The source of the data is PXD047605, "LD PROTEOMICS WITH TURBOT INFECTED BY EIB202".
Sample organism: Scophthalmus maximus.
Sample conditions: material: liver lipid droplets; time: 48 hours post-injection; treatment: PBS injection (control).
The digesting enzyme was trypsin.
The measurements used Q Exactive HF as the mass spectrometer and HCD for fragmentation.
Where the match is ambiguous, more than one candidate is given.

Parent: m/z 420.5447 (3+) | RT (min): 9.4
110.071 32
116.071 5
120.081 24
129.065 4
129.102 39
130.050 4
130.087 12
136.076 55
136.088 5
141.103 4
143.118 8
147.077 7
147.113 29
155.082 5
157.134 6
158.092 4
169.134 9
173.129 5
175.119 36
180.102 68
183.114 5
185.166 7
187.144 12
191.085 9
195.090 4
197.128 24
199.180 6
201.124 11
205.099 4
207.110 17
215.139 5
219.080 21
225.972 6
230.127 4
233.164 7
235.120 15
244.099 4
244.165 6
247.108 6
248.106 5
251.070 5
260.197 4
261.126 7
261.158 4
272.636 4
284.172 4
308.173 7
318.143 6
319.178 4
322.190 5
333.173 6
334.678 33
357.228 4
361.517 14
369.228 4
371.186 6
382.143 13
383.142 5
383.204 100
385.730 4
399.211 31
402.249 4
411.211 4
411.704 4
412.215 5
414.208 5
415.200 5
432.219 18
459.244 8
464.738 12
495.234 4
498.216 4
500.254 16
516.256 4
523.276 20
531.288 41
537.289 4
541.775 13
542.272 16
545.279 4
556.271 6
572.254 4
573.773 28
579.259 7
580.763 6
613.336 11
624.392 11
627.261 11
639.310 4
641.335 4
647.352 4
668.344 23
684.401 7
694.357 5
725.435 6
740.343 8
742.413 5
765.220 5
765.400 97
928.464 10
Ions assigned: 175.119 y1 +R, 432.219 y3 +QE, 531.288 y4 +V, 668.344 y5 +H, 334.678 y5++, 765.400 y6 +P, 383.204 y6++, 129.065 b1 +(cam)-A, 495.234 b5, 158.092 y1-NH3, 414.208 y3-H2O, 110.071 immonium H
Match: (cam)-AAAHSPHVQER (75%) / AAAH(cam)SPHVQER (10%)
The peaks do not settle the modification site.
Measured neutral mass: 1258.612 Da